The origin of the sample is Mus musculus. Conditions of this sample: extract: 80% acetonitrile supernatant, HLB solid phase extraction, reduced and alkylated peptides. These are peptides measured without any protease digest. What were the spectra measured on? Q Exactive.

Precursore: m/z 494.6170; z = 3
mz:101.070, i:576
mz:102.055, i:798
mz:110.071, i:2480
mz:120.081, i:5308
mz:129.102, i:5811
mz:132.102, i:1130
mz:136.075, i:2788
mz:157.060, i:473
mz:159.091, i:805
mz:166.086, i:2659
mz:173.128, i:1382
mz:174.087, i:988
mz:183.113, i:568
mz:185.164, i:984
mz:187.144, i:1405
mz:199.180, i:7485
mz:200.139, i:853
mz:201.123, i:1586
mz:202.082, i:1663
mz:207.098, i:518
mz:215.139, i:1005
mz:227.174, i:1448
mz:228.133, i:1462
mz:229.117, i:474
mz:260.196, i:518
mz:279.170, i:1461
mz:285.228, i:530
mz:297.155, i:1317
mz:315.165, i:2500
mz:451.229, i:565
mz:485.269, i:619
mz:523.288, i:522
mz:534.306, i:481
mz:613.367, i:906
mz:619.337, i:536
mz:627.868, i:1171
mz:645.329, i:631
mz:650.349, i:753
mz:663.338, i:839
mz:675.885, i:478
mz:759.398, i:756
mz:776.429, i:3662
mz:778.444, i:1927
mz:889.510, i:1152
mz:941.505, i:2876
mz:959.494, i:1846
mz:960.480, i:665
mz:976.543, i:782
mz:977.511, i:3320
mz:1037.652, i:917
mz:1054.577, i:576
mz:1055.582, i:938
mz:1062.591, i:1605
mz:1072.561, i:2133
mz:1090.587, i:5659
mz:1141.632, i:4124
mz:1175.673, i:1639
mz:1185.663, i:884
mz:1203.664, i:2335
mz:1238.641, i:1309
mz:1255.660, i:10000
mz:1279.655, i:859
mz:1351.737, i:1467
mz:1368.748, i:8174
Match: IINSLYKNKEIF - almost certain
Modified residues: none | Matched intensity: 60% | Backbone bonds with an ion: 8 of 11 | Organism: Mus musculus | Observed mass: 1480.829 Da | Stretches of unproven order: S4-L5, N8-E10
Peak labels:
166.086,y1+
279.170,y2+
650.349,y5+
778.444,y6+
941.505,y7+
1141.632,y9+
1255.660,y10+
1368.748,y11+
227.174,b2+
1203.664,b10+
1238.641,y10-NH3+
619.337,y10-H2O++
1351.737,y11-NH3+
1185.663,b10-H2O+
199.180,a2+
1175.673,a10+
173.128,internal-SL-CO
174.087,internal-NS-CO
183.113,internal-SL-H2O
200.139,internal-IN-CO
201.123,internal-SL
202.082,internal-NS
228.133,internal-IN
297.155,internal-INS-H2O
315.165,internal-INS
485.269,internal-NKEI
534.306,internal-YKNK
102.055,Imm-E
120.081,Imm-F
136.075,Imm-Y